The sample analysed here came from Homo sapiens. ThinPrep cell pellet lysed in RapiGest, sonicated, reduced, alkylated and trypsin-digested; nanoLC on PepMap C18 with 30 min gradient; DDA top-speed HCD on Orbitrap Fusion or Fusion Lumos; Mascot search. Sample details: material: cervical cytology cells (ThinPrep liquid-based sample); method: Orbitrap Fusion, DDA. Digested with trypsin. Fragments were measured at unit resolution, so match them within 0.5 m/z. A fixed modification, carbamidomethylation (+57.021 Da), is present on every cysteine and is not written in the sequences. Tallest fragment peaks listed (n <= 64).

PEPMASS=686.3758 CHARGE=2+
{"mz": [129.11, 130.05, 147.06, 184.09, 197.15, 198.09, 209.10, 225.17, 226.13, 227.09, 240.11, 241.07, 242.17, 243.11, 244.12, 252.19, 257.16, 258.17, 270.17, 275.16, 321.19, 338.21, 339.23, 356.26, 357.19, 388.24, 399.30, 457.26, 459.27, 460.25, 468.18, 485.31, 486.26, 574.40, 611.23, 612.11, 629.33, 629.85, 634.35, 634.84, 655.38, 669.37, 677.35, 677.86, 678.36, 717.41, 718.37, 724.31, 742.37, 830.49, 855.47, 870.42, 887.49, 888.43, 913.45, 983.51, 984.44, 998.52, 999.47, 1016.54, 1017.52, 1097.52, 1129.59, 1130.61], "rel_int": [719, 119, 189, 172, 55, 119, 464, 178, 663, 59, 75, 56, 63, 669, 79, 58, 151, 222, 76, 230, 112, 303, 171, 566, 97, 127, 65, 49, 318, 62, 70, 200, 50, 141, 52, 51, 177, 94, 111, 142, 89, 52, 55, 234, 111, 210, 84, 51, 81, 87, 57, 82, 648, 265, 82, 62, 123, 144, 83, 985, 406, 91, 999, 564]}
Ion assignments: 147.06 (y1) | 275.16 (y2) | 388.24 (y3) | 459.27 (y4) | 574.40 (y5) | 717.41 (y6) | 830.49 (y7) | 887.49 (y8) | 1016.54 (y9) | 1129.59 (y10) | 629.33 (y11++) | 243.11 (b2) | 356.26 (b3) | 485.31 (b4) | 655.38 (b6) | 913.45 (b8) | 984.44 (b9) | 1097.52 (b10) | 129.11 (y1-H2O) | 257.16 (y2-H2O) | 258.17 (y2-NH3) | 870.42 (y8-NH3) | 998.52 (y9-H2O) | 225.17 (b2-H2O) | 226.13 (b2-NH3) | 338.21 (b3-H2O) | 468.18 (b4-NH3) | 457.26 (a4) | 677.35 (precursor-H2O++) | 357.19 (b3 13C) | 460.25 (y4 13C) | 486.26 (b4 13C) | 718.37 (y6 13C) | 888.43 (y8 13C) | 1017.52 (y9 13C) | 1130.61 (y10 13C)
Peptide matches:
* NKLEGLE[Methyl]DALQK (fairly high)
Mods: methylation on E7; Molecular formula: C59H102N16O21; Calculated mass: 1370.7405 Da; Mass error: -2.5 ppm; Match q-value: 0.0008